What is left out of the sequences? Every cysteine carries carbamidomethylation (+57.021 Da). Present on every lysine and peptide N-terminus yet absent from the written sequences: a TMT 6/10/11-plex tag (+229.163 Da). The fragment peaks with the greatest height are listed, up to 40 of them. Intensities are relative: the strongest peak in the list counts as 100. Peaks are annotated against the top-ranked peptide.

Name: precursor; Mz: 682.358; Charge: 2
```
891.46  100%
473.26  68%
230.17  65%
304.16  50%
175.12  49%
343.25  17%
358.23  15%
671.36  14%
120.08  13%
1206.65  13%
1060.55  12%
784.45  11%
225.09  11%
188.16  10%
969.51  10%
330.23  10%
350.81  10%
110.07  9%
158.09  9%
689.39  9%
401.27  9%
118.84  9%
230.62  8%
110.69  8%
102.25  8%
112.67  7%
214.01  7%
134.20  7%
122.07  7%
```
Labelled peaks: immonium F = 120.08, y1-NH3 = 158.09, y1 = 175.12, tag ion = 230.17, y2 = 304.16, a1 = 330.23, b1 = 358.23, b2 = 473.26, b4 = 671.36, y7 = 891.46, b7 = 1060.55
Interpretation: QDPTIFEER
Estimated confidence: 0.99
Monoisotopic mass: 1362.6982 Da; Intensity explained: 70%; Backbone bonds with an ion: 5 of 8; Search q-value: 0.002; From protein: Tyrosine-protein kinase JAK3 (JAK3, P52333); Position in protein: 812-820; Protein's organism: Homo sapiens; Measured neutral mass: 1362.701 Da; Peptide ends: one end was not made by the enzyme; Stretches of unproven order: P3-T4, I5-E7

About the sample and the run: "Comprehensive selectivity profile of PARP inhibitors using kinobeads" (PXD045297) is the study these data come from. Derived from Homo sapiens. Proteins were subjected to digestion with trypsin.